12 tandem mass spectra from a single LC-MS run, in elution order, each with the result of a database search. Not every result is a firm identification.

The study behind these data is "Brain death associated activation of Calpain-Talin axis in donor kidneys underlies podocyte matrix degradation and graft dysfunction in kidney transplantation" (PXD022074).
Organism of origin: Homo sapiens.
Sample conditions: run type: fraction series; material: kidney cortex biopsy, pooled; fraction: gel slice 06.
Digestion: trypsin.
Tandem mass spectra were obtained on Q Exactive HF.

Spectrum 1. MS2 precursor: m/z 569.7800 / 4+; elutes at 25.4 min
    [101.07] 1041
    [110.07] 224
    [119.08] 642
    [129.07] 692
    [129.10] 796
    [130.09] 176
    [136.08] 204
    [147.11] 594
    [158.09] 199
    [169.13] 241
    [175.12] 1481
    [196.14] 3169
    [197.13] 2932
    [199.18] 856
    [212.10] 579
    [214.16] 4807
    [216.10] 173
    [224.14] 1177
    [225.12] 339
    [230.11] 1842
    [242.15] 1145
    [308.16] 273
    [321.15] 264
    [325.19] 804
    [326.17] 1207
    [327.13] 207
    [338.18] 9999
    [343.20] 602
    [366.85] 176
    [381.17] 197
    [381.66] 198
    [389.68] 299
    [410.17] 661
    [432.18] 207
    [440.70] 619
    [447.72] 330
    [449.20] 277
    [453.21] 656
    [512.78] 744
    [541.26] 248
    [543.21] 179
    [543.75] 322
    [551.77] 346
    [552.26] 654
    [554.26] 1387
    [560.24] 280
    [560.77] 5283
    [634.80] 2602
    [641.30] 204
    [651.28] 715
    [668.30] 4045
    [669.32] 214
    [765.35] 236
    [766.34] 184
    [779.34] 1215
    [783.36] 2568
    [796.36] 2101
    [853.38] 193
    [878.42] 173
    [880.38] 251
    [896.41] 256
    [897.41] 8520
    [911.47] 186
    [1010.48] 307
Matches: unidentified

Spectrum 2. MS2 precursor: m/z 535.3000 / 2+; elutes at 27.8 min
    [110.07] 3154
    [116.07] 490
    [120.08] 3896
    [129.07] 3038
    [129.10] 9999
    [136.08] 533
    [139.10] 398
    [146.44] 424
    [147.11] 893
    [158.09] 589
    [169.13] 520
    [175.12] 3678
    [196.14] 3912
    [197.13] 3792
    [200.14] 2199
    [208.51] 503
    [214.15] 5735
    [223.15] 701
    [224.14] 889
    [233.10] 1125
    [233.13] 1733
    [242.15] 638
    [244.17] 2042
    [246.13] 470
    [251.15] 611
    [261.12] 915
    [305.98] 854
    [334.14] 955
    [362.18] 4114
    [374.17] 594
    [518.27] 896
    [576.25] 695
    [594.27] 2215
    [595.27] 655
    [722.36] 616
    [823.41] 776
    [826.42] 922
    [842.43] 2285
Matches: unassigned

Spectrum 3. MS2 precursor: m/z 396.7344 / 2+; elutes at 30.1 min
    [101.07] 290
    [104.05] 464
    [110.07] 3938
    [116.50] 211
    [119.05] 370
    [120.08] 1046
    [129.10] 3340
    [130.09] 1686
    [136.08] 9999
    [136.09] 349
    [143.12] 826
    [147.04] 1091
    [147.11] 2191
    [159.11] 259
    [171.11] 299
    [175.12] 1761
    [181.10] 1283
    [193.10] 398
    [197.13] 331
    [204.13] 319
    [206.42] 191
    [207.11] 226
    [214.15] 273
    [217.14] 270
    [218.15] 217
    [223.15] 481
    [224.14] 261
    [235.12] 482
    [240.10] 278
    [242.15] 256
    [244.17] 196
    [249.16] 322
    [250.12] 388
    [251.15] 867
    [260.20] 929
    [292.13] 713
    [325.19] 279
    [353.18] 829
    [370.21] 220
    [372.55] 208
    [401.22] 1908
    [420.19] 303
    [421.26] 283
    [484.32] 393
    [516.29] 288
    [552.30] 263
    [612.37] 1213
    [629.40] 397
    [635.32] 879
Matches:
#1 GLAQYLK [50%]
#2 FGSQLIK [10%]
What each peak is under the best match: 101.07 imm(Q), 129.10 y1-18, 130.09 y1-17, 136.08 imm(Y), 143.12 a2, 147.11 y1, 171.11 b2, 214.15 a3, 224.14 b3-18, 242.15 b3, 260.20 y2, 292.13 internal QY, 353.18 b4-17, 370.21 b4

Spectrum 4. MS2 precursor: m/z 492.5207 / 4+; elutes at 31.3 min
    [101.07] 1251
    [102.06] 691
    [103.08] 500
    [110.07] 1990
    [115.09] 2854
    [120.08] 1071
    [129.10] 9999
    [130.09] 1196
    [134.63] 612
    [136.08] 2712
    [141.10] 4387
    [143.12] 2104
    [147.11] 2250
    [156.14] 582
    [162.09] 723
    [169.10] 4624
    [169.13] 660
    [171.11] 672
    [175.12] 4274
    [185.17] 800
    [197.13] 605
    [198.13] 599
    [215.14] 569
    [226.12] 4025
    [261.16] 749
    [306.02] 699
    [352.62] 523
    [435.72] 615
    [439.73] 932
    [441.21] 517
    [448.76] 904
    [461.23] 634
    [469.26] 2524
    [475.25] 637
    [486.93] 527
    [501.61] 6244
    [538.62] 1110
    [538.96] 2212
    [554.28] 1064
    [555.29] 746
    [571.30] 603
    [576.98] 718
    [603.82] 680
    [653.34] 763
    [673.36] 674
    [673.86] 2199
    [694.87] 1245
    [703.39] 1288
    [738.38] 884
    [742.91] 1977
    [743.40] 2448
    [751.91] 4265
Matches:
#1 APAPQPPSLPDRSPRPQR [70%]
What each peak is: 101.07 imm(Q), 141.10 a2, 169.10 b2, 175.12 y1, 448.76 y7^2, 469.26 y12^3, 501.61 y13^3, 694.87 y12-17^2, 703.39 y12^2, 742.91 y13-18^2, 743.40 y13-17^2, 751.91 y13^2

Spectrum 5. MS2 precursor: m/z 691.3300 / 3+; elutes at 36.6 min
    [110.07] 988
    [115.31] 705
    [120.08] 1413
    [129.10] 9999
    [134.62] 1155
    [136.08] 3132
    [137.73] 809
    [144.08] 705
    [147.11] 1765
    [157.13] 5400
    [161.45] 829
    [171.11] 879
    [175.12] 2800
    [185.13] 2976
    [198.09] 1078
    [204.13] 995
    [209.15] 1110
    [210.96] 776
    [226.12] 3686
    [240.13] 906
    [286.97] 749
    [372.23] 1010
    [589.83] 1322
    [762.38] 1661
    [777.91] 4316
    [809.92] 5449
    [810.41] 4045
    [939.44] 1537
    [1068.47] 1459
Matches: unknown

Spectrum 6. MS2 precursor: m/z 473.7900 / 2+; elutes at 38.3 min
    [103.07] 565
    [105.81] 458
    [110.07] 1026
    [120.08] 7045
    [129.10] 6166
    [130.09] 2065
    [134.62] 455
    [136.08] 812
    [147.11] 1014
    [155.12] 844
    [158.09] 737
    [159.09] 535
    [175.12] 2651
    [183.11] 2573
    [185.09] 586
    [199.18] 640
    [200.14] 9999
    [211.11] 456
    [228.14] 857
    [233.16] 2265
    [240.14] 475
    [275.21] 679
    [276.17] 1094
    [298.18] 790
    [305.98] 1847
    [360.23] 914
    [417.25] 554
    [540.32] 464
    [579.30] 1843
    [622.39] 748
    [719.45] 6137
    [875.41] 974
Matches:
#1 NLPSLFKK [65%]
What each peak is: 120.08 imm(F), 129.10 y1-18, 130.09 y1-17, 147.11 y1, 185.09 internal PS, 200.14 a2, 211.11 b2-17, 228.14 b2, 275.21 y2, 276.17 internal FK, 298.18 internal LPS, 360.23 y6^2, 622.39 y5, 719.45 y6

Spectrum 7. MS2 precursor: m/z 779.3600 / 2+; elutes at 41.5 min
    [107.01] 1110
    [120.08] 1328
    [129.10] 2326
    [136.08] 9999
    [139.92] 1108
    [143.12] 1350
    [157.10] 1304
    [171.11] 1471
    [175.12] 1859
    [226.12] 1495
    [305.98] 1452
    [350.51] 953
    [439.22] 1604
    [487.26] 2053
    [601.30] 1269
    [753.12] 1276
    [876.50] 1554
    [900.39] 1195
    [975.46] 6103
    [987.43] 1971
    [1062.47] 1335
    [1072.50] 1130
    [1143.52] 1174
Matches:
#1 GLDEGVSC[Carbamidomethyl]TSIYEK [85%]
Molecular formula: C65H104N16O26S
Mass error: +1.7 ppm
Bond coverage: 4 of 13
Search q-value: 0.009
Protein's organism: Homo sapiens
What each peak is: 129.10 y1-18, 136.08 imm(Y), 143.12 a2, 171.11 b2, 439.22 y3, 987.43 y8, 1143.52 y10

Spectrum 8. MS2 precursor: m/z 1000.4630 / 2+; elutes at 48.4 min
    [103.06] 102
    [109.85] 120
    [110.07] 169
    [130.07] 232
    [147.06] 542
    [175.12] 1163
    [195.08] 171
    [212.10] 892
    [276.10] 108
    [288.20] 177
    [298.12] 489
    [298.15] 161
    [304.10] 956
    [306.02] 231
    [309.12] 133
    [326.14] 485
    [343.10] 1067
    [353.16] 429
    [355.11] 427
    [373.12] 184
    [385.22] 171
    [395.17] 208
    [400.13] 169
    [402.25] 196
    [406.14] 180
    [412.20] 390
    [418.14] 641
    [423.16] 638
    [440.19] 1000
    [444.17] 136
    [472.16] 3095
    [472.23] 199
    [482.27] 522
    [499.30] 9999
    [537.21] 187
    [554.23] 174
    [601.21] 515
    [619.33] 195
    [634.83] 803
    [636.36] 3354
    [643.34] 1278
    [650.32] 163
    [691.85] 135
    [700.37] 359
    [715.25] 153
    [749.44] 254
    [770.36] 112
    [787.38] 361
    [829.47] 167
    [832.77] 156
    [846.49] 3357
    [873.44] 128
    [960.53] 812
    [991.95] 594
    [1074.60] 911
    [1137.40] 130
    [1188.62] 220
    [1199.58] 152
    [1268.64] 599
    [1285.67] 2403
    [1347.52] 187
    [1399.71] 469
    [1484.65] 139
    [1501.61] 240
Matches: no peptide assigned

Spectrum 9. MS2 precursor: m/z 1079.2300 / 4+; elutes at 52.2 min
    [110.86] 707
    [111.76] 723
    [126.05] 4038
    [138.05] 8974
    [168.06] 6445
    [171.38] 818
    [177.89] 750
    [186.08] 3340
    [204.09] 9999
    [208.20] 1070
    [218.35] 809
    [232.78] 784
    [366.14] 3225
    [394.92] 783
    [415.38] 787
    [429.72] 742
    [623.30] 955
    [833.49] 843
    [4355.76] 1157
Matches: no reliable match

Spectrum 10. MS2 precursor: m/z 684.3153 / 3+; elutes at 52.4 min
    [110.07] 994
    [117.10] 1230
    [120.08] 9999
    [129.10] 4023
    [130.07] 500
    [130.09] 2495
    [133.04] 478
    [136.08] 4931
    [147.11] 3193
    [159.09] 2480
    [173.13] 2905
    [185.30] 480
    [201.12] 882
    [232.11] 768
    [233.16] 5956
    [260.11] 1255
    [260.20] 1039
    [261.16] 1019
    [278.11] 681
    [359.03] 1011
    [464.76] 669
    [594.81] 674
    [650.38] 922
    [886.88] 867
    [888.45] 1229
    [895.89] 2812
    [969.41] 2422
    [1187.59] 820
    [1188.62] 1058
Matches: none found

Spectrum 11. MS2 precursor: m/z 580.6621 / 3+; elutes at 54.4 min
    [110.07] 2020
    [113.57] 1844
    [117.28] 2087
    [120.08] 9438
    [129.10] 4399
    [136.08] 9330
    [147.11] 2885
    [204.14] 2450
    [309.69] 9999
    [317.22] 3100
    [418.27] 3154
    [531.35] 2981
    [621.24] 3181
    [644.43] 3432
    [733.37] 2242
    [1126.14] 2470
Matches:
#1 RKDFVSEAYLITLGK [45%]
#2 RKDFVSEAYLLTLGK [45%]
What each peak is under the best match: 120.08 imm(F), 129.10 y1-18, 136.08 imm(Y), 147.11 y1, 204.14 y2, 317.22 y3, 418.27 y4, 531.35 y5, 644.43 y6

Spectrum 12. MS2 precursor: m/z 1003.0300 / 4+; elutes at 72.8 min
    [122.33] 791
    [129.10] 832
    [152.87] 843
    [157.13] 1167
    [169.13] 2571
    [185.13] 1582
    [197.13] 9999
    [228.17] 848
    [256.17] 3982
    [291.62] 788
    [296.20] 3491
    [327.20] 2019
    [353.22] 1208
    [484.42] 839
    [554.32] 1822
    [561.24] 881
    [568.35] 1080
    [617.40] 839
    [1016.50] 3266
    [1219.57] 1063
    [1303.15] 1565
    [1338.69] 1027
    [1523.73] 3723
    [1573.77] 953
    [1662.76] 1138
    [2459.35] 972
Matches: not identified